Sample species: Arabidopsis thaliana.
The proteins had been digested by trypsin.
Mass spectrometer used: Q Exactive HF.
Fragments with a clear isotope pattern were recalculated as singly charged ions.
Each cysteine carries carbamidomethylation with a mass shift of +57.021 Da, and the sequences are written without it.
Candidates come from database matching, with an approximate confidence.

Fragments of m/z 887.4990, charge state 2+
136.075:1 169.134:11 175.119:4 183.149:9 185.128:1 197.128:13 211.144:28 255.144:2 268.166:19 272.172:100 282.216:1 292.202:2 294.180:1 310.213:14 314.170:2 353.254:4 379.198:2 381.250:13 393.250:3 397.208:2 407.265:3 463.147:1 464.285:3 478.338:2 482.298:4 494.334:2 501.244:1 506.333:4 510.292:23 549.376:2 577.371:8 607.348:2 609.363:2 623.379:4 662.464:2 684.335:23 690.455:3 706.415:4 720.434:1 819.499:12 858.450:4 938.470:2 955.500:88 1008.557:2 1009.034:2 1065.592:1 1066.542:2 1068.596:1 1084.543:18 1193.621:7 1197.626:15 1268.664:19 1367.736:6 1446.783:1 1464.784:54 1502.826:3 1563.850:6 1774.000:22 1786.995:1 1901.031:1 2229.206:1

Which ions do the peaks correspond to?
y_1 (175.119) | y_2 (272.172) | y_4 (501.244) | y_7 (858.450) | y_8 (955.500) | y_9 (1084.543) | y_10 (1197.626) | y_11 (1268.664) | y_12 (1367.736) | y_13 (1464.784) | y_14 (1563.850) | b_2 (211.144) | b_3 (310.213) | b_4 (407.265) | b_5 (506.333) | b_6 (577.371) | b_7 (690.455) | b_8 (819.499) | b_14 (1502.826) | y_2-NH3 (255.144) | y_8-NH3 (938.470) | y_13-H2O (1446.783) | b_3-H2O (292.202) | a_2 (183.149) | a_3 (282.216) | a_5 (478.338) | a_6 (549.376) | a_7 (662.464) | precursor (1774.000) | PV-CO internal (169.134) | AL internal (185.128) | PV internal (197.128) | PVA internal (268.166) | PVP internal (294.180) | ALE internal (314.170) | PVAL internal (381.250) | PVPV internal (393.250) | PVPVA internal (464.285) | PVALE internal (510.292) | PVALEP internal (607.348) | PPLFND internal (684.335)

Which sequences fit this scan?
LPVPVALEPPLFNDPR, 99%

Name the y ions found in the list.
y1, y2, y4, y7, y8, y9, y10, y11, y12, y13 and y14.

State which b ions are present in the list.
b2, b3, b4, b5, b6, b7, b8 and b14.